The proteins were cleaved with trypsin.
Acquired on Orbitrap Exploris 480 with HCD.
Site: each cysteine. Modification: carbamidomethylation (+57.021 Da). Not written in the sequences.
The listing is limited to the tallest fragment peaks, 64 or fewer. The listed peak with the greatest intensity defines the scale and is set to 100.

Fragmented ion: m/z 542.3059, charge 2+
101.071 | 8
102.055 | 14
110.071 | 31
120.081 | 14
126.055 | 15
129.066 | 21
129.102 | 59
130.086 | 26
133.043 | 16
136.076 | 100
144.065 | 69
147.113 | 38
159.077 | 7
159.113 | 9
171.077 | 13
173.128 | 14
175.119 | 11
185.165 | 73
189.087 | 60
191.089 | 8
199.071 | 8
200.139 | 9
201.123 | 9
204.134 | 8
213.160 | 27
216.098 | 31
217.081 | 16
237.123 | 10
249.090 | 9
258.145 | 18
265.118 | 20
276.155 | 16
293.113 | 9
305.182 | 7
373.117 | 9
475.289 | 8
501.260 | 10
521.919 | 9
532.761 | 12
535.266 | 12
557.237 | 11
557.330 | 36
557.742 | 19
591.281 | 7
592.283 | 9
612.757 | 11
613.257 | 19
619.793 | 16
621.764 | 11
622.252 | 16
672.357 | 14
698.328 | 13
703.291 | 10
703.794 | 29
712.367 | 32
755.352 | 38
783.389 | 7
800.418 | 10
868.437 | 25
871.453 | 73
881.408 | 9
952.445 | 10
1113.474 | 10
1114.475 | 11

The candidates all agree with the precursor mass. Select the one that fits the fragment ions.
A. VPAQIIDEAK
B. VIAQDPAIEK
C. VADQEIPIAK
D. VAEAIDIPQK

Selected: B, VIAQDPAIEK.

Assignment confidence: very high
Interpreted peaks: 101.071 [immonium Q], 102.055 [immonium E], 129.102 [y1-18], 130.086 [y1-17], 147.113 [y1], 185.165 [a2], 213.160 [b2], 258.145 [y2-18], 276.155 [y2], 557.330 [y5], 672.357 [y6], 783.389 [y7-17], 800.418 [y7], 871.453 [y8]
Likely also present: TNLGYCTVR (2+), giving 175.119 [y1], 216.098 [b2], 535.266 [y4], 698.328 [y5], 755.352 [y6], 868.437 [y7]